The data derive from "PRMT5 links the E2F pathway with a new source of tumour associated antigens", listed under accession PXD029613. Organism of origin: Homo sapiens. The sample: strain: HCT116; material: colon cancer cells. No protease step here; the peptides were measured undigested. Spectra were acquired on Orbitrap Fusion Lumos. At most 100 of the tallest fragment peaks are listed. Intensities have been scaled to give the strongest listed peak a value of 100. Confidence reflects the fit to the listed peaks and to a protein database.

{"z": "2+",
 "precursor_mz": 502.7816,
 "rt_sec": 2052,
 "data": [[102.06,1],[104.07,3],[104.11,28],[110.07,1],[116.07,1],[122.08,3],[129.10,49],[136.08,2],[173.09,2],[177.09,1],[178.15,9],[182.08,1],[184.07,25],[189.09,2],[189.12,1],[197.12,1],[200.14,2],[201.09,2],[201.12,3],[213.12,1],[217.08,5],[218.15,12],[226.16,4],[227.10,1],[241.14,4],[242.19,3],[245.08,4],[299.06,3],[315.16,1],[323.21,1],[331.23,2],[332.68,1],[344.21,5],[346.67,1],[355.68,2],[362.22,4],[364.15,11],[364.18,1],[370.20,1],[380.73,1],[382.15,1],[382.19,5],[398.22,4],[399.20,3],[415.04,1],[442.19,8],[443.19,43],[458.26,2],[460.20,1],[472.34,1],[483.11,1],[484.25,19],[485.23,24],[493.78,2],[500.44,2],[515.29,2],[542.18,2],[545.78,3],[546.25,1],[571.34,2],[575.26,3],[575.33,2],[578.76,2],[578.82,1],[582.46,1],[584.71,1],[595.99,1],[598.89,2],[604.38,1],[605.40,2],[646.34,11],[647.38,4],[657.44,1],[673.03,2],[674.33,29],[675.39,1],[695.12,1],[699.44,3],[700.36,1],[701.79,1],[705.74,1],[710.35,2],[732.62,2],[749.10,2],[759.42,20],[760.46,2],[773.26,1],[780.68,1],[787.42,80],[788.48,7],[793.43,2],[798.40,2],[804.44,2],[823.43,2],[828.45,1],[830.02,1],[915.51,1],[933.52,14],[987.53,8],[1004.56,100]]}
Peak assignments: y2 +KA at 218.15 | y3 +I at 331.23 | y6 +RAV at 657.44 | y7 +M at 788.48 | b2 +SE at 217.08 | b5 +MRA at 575.26 | b6 +V at 674.33 | b7 +I at 787.42 | b8 +K at 915.51 | b8^2+ at 458.26 | y2-H2O at 200.14 | y2-NH3 at 201.12 | a2 at 189.09 | a6 at 646.34 | a7 at 759.42 | precursor-H2O^2+ at 493.78 | precursor at 1004.56 | imm(E) at 102.06
Rank 1: SEMRAVIKA 0.98
Mods: none
Molecular formula: C42H77N13O13S
Monoisotopic mass: 1003.5485 Da
Precursor error: +0.2 ppm
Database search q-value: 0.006
Taxon: Homo sapiens
Stretches of unproven order: S1-E2, R4-A5